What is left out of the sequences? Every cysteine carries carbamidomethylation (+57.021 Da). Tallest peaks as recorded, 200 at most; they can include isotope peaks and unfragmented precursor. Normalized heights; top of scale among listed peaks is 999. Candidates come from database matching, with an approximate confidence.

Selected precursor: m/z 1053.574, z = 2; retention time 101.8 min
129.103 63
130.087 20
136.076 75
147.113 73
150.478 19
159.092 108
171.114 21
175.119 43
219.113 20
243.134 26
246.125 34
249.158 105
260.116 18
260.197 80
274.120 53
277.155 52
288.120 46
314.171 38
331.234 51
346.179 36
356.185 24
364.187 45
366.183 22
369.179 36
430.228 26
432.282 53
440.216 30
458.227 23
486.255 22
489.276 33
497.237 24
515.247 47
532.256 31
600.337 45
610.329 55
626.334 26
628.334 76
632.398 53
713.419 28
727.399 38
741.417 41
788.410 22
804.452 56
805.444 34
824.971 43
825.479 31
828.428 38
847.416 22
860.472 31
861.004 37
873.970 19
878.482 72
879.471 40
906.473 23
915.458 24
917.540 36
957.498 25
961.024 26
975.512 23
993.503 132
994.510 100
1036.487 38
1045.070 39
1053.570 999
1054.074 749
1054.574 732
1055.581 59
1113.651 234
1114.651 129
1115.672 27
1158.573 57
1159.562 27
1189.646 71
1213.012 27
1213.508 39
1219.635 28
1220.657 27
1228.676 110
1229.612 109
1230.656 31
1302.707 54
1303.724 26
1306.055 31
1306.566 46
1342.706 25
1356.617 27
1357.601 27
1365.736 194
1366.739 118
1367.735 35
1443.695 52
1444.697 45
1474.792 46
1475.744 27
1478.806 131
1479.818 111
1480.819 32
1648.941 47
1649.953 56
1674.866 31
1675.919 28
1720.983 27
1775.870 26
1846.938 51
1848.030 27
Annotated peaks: 147.113 y1 | 260.197 y2 | 331.234 y3 | 432.282 y4 | 632.398 y6 | 804.452 y8 | 917.540 y9 | 1113.651 y11 | 1228.676 y12 | 1365.736 y13 | 1478.806 y14 | 1648.941 y16 | 824.971 y16++ | 860.472 y17++ | 288.120 b3 | 458.227 b5 | 515.247 b6 | 628.334 b7 | 741.417 b8 | 878.482 b9 | 993.503 b10 | 1189.646 b12 | 1302.707 b13 | 788.410 b16++ | 1674.866 b17 | 1846.938 b19 | 129.103 y1-H2O | 130.087 y1-NH3 | 369.179 b4-H2O | 440.216 b5-H2O | 497.237 b6-H2O | 610.329 b7-H2O | 879.471 b18-H2O++ | 430.228 a5 | 600.337 a7 | 713.419 a8 | 1045.070 p-NH3++ | 171.114 internal VA | 825.479 y16++ 13C | 994.510 b10 13C | 1114.651 y11 13C | 1366.739 y13 13C | 1367.735 y13 13C2 | 1479.818 y14 13C | 1480.819 y14 13C2 | 1649.953 y16 13C
Proposed peptide: GETVAGIIHDPVLGDTVTAIK (0.65); GETVAGIIHDPVLGDTVTALK (0.35)

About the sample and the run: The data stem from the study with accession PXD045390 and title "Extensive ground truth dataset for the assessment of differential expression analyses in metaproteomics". Cleavage enzyme: trypsin. Acquisition details: instrument Orbitrap Exploris 480, fragmentation HCD.